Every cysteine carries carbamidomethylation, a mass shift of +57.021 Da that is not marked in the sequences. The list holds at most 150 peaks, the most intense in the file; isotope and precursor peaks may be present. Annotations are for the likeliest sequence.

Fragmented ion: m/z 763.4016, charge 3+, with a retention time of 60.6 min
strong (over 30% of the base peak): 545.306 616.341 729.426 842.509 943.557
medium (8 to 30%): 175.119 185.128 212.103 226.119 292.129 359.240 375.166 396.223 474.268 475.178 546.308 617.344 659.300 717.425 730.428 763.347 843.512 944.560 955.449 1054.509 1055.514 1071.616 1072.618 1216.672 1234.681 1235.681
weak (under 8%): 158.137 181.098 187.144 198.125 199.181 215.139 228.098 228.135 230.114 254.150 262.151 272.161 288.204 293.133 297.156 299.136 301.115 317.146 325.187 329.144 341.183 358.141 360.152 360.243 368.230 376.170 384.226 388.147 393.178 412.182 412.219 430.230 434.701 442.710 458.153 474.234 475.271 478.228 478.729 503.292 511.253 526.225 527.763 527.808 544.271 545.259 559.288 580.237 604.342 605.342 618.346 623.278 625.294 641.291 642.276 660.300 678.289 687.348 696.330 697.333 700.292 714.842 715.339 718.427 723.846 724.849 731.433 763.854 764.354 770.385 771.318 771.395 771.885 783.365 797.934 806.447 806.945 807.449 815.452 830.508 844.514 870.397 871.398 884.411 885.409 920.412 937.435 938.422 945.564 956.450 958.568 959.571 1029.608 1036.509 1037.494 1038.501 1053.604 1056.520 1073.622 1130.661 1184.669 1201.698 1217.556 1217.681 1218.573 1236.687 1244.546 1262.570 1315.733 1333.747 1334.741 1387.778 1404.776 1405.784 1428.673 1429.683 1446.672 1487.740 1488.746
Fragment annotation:
* 729.426 = y7
* 616.341 = y6
* 943.557 = y9
* 545.306 = y5
* 842.509 = y8
* 359.240 = y3
* 1234.681 = y11
* 730.428 = y7 13C
* 1054.509 = b11
* 1071.616 = y10
* 617.344 = y6 13C
* 185.128 = b2
* 944.560 = y9 13C
* 955.449 = b10
* 292.129 = internal-YQ
* 375.166 = internal-YQT-H2O
* 1235.681 = y11 13C
* 474.268 = y4
* 659.300 = b7
* 175.119 = y1
* 843.512 = y8 13C
* 1055.514 = b11 13C
* 1072.618 = y10 13C
* 226.119 = internal-PQ
* 546.308 = y5 13C
* 212.103 = internal-QT-H2O
* 396.223 = internal-PQAV
* 1216.672 = y11-H2O
* 297.156 = internal-PQA
* 1037.494 = b11-NH3
* 884.411 = b9
* 1333.747 = y12
* 956.450 = b10 13C
* 731.433 = y7 13C2
* 412.219 = b5-H2O
* 272.161 = b3
* 938.422 = b10-NH3
* 393.178 = internal-YQT
* 412.182 = internal-DPQA
* 885.409 = b9 13C
* 341.183 = b4-H2O
* 187.144 = internal-TL-CO
* 945.564 = y9 13C2
* 288.204 = y2
* 1036.509 = b11-H2O
* 806.447 = y15-H2O++
* 1053.604 = y10-H2O
* 475.271 = y4 13C
* 1217.681 = y11-H2O 13C
* 937.435 = b10-H2O
* 1236.687 = y11 13C2
* 618.346 = y6 13C2
* 376.170 = internal-YQT-H2O 13C
* 1429.683 = b14-H2O 13C
* 660.300 = b7 13C
* 544.271 = b6
* 1428.673 = b14-H2O
* 1315.733 = y12-H2O
* 559.288 = internal-PQAVY
* 1073.622 = y10 13C2
* 430.230 = b5
* 1404.776 = y13
* 1334.741 = y12 13C
* 844.514 = y8 13C2
* 806.945 = y15-H2O++ 13C
* 360.243 = y3 13C
* 254.150 = b3-H2O
* 687.348 = internal-PQAVYQ
* 1056.520 = b11 13C2
* 388.147 = internal-SAND
* 230.114 = internal-QT
* 293.133 = internal-YQ 13C
* 1038.501 = b11-NH3 13C
* 215.139 = internal-TL
* 642.276 = b7-NH3
* 1405.784 = y13 13C
* 360.152 = internal-SSAN
* 815.452 = y15++
* 329.144 = internal-AADA
* 198.125 = internal-PQ-CO
* 807.449 = y15-H2O++ 13C2
* 641.291 = b7-H2O
* 301.115 = internal-AND
Best hit: AISSANDPQAVYQTLLAADALR (99%)
Elemental formula: C99H162N28O34; Monoisotopic mass: 2287.1808 Da; Intensity explained: 81%; Protein match: Sll0529 protein (sll0529, Q55517); Protein's organism: Synechocystis sp.; Neutral mass: 2287.183 Da; Residues the ladder does not order: A1-I2, S4-A5, P8-Q9

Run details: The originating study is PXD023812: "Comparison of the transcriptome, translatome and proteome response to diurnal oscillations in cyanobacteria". Sample source (organism): Synechocystis sp. PCC 6803 substr. GT-I. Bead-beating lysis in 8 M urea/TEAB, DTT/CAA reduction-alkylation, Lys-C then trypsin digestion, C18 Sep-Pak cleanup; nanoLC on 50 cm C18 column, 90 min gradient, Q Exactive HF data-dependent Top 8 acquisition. Experimental condition: strain: PCC 6803 substrain GT-I; material: cells; medium: BG-11; setting: turbidostat photobioreactor, artificial day-night light regime, 7% CO2. Protease: trypsin. Acquisition: HCD on Q Exactive HF.